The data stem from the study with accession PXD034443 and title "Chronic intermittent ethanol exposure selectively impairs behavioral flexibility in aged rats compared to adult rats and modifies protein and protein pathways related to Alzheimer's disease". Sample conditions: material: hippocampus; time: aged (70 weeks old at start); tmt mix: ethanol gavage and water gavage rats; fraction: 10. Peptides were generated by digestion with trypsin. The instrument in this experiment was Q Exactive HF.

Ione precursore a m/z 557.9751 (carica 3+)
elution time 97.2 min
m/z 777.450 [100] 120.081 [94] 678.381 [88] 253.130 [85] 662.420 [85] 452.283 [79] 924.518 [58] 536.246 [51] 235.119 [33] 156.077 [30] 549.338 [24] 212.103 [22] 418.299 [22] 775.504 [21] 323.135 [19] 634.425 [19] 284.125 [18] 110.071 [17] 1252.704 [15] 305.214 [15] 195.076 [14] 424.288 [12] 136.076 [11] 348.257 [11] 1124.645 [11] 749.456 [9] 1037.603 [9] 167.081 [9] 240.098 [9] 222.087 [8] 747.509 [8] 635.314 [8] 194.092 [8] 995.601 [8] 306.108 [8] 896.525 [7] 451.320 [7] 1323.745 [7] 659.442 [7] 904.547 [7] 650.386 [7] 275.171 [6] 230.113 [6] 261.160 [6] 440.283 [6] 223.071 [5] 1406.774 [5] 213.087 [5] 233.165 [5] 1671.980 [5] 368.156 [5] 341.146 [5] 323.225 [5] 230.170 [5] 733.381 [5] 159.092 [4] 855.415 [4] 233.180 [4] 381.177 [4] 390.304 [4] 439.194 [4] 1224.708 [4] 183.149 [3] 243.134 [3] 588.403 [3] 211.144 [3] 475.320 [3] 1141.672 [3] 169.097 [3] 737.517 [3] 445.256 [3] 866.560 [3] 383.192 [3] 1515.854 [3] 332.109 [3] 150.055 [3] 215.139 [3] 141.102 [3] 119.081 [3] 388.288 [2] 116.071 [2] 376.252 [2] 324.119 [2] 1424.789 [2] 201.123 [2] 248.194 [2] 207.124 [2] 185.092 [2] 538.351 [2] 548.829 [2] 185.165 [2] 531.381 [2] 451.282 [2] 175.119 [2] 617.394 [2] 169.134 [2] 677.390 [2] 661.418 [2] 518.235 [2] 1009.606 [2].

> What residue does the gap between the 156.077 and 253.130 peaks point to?
The residue mass of proline (P) is 97.053, which matches the gap of 97.053.

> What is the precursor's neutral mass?
Computed: 1670.903 Da. Method: (m/z − 1.00728) × 3.

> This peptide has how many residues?
The peptide is 12 residues long.

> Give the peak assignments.
156.077 = y1, 253.130 = y2, 368.156 = y3, 439.194 = y4, 536.246 = y5, 635.314 = y6, 418.299 = b1, 549.338 = b2, 678.381 = b3, 777.450 = b4, 924.518 = b5, 1037.603 = b6, 235.119 = y2-H2O, 518.235 = y5-H2O, 390.304 = a1, 650.386 = a3, 749.456 = a4, 896.525 = a5, 1009.606 = a6, 141.102 = internal PA-CO, 169.097 = internal PA, 185.092 = internal DP-CO, 213.087 = internal DP, 233.165 = internal FL-CO, 261.160 = internal FL, 284.125 = internal PAD, 381.177 = internal PADP, 383.192 = internal VPAD, 110.071 = imm. H, 120.081 = imm. F, 305.214 = cleaved tag

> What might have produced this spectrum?
[TMTpro]-IMEVFLVPADPH (near certain, 99%)

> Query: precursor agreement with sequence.
The deviation from the calculated m/z of 557.9748 is +0.5 ppm.

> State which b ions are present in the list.
b1, b2, b3, b4, b5 and b6.

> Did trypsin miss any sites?
None present.

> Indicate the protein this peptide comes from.
Ubiquitin carboxyl-terminal hydrolase 4 (Usp4, B2GUZ1), residues 488 to 499 (not unique: other genes encoding it, 1).